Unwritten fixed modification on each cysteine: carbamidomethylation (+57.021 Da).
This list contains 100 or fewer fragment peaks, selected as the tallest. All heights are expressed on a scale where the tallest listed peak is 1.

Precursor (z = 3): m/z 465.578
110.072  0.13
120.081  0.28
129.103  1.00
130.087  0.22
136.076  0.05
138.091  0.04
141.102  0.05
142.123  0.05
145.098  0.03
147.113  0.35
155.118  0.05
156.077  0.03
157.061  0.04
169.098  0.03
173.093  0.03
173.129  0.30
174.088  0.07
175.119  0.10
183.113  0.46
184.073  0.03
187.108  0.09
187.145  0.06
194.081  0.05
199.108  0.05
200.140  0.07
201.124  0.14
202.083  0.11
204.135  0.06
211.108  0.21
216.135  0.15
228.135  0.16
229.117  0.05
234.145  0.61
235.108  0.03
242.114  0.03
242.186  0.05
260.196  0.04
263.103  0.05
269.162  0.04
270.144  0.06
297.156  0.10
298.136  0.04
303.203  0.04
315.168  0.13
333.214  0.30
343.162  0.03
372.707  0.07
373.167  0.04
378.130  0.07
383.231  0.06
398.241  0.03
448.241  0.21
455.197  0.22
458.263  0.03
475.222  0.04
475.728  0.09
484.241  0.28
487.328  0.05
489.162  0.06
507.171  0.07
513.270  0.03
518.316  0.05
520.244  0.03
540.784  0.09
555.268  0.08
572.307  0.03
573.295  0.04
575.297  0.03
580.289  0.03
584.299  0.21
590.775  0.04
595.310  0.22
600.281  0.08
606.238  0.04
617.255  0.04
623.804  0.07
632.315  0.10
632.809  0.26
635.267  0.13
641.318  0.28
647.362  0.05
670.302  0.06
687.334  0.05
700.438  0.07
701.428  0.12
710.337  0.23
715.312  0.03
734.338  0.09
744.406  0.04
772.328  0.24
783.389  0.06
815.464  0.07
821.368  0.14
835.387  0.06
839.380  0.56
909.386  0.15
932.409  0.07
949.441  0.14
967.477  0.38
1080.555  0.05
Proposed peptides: {"LNSLKEDFDVSK": "99%"}
Elemental formula: C61H99N15O22 | Intensity explained: 70% | Bonds covered: 11 of 11 | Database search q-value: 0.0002 | Observed mass: 1393.712 Da | Order taken from the database: none
Annotated peaks:
m/z 147.113: y1
m/z 234.145: y2
m/z 333.214: y3
m/z 448.241: y4
m/z 595.310: y5
m/z 710.337: y6
m/z 839.380: y7
m/z 967.477: y8
m/z 484.241: y8²⁺
m/z 1080.555: y9
m/z 540.784: y9²⁺
m/z 584.299: y10²⁺
m/z 641.318: y11²⁺
m/z 228.135: b2
m/z 315.168: b3
m/z 129.103: y1-H2O
m/z 130.087: y1-NH3
m/z 216.135: y2-H2O
m/z 821.368: y7-H2O
m/z 475.728: y8-NH3²⁺
m/z 575.297: y10-H2O²⁺
m/z 632.315: y11-H2O²⁺
m/z 632.809: y11-NH3²⁺
m/z 211.108: b2-NH3
m/z 297.156: b3-H2O
m/z 783.389: b7-NH3
m/z 200.140: a2
m/z 169.098: int(VS-H2O)
m/z 173.129: int(SL-CO)
m/z 174.088: int(NS-CO)
m/z 183.113: int(SL-H2O)
m/z 184.073: int(NS-H2O)
m/z 187.108: int(VS)
m/z 201.124: int(SL)
m/z 202.083: int(NS)
m/z 235.108: int(DF-CO)
m/z 242.186: int(LK)
m/z 263.103: int(DF)
m/z 378.130: int(DFD)
m/z 458.263: int(SLKE)
m/z 507.171: int(EDFD)
m/z 520.244: int(KEDF)
m/z 120.081: F immonium
Another precursor seems to contribute: LDGVQLVGK/2 at m/z 464.78, with y2 204.135, b2 229.117, y3 303.203, b5 513.270, y7 700.438, y8 815.464

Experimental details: The sample derives from Segatella baroniae B14. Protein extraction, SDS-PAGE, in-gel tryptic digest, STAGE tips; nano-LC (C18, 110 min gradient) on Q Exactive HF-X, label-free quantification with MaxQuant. Conditions of this sample: strain: B14; material: cells; medium: M2-B. The digest was prepared with trypsin. Spectra were acquired by HCD fragmentation.